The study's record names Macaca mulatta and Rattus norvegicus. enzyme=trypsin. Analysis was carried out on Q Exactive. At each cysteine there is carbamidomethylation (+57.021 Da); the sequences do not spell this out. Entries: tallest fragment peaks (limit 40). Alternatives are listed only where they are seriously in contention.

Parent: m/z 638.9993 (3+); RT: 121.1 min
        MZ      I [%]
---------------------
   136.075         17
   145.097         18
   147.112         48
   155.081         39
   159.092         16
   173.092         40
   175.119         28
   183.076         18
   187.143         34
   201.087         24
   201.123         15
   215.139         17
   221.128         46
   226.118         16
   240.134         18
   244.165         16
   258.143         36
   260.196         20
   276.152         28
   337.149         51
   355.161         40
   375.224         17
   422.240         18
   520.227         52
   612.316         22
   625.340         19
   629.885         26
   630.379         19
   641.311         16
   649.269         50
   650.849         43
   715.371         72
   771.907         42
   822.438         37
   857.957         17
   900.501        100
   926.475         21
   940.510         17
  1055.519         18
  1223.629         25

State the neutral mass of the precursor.
(m/z − 1.00728) × 3 = 1913.976 Da.

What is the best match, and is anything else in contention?
* EAATLEGERPLLMEVEK (confident)

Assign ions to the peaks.
m/z 147.11: y1
m/z 276.15: y2
m/z 375.22: y3
m/z 650.85: y11++
m/z 715.37: y12++
m/z 771.91: y13++
m/z 822.44: y14++
m/z 857.96: y15++
m/z 201.09: b2
m/z 258.14: y2-H2O
m/z 422.24: y7-H2O++
m/z 940.51: y8-H2O
m/z 183.08: b2-H2O
m/z 355.16: b4-H2O
m/z 173.09: a2
m/z 187.14: internal-TL-CO
m/z 215.14: internal-TL

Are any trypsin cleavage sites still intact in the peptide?
No, none.

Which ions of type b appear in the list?
b2.